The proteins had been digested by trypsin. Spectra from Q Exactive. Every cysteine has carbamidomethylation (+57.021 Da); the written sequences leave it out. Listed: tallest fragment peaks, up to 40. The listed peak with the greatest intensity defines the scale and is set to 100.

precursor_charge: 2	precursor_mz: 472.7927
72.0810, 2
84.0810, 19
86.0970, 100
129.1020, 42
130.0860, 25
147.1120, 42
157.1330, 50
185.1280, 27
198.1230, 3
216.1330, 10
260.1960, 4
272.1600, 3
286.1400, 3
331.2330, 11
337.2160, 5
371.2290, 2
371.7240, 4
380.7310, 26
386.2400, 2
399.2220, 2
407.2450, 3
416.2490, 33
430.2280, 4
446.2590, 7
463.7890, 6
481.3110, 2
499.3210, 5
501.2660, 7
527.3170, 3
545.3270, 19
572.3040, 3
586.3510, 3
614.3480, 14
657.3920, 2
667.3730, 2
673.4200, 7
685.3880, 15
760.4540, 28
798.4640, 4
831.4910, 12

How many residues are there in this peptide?
Peptide length = 9 residues.

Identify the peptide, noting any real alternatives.
LASKVDAIK
Chance of being right: 99%
Runners-up: none

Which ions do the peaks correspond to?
{"imm(V)": 72.0810, "imm(K-NH3)": 84.0810, "imm(L/I)": 86.0970, "y1-H2O": 129.1020, "y1-NH3": 130.0860, "y1": 147.1120, "a2": 157.1330, "b2": 185.1280, "internal-SK-H2O": 198.1230, "internal-SK": 216.1330, "y2": 260.1960, "b3": 272.1600, "internal-VDA": 286.1400, "y3": 331.2330, "y6++": 337.2160, "y7-H2O++": 371.7240, "y7++": 380.7310, "internal-ASKV": 386.2400, "internal-VDAI": 399.2220, "y8-H2O++": 407.2450, "y8++": 416.2490, "internal-SKVD": 430.2280, "y4": 446.2590, "precursor-H2O++": 463.7890, "b5-H2O": 481.3110, "b5": 499.3210, "y5-H2O": 527.3170, "y5": 545.3270, "a6": 586.3510, "b6": 614.3480, "a7": 657.3920, "b7-H2O": 667.3730, "y6": 673.4200, "b7": 685.3880, "y7": 760.4540, "b8": 798.4640, "y8": 831.4910}

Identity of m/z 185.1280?
m/z 185.1280 is due to b2, that is, the first 2 residues (LA), charge 1+.

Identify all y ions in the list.
y1, y2, y3, y4, y5, y6, y7 and y8.

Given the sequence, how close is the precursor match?
Error +0.7 ppm vs. calculated m/z 472.7924.

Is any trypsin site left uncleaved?
Number missed: 1, directly after K4.